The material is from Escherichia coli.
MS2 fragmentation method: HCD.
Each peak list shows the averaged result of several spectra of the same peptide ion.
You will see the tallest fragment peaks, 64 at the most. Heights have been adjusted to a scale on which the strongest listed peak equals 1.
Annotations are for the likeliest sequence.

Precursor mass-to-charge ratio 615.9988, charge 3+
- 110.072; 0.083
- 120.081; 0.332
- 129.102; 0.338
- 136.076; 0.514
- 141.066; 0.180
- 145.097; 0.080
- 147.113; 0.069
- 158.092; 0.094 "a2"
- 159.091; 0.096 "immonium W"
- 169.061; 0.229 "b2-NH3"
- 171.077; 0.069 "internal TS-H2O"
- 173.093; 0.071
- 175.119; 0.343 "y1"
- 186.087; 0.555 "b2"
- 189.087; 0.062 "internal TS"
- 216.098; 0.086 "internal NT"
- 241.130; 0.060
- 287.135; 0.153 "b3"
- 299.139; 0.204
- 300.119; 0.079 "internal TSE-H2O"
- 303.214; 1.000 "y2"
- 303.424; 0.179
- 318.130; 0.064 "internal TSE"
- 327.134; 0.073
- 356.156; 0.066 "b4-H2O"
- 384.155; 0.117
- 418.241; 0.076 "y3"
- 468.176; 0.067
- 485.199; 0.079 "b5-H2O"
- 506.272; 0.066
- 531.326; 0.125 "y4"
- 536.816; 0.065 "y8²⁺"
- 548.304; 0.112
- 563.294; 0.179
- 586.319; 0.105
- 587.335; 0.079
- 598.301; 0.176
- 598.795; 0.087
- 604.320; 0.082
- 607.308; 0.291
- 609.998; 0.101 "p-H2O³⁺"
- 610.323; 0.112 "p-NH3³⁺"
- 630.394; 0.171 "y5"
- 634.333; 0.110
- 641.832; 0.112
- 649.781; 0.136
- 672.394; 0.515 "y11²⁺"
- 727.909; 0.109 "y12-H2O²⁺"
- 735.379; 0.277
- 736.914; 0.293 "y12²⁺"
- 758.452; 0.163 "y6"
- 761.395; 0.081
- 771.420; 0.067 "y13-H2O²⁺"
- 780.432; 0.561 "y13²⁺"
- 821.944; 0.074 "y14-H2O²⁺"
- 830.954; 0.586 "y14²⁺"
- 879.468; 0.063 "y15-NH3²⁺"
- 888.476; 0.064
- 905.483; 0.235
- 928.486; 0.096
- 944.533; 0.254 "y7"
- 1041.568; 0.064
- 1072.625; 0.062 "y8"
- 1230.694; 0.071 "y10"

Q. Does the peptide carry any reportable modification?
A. No, none to report.

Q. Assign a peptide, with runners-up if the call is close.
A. ANTSEIGTKWQVLDKR (99%)

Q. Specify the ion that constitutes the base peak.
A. The ion observed at m/z 303.214 is y2. It represents the last 2 residues (KR), charge 1+.

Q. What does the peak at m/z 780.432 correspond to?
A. What appears at m/z 780.432 is y13²⁺, namely the last 13 residues (SEIGTKWQVLDKR), charge 2+.

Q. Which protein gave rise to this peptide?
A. Catecholate siderophore receptor Fiu (fiu, P75780), residues 566 to 581.

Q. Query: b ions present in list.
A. b2 and b3.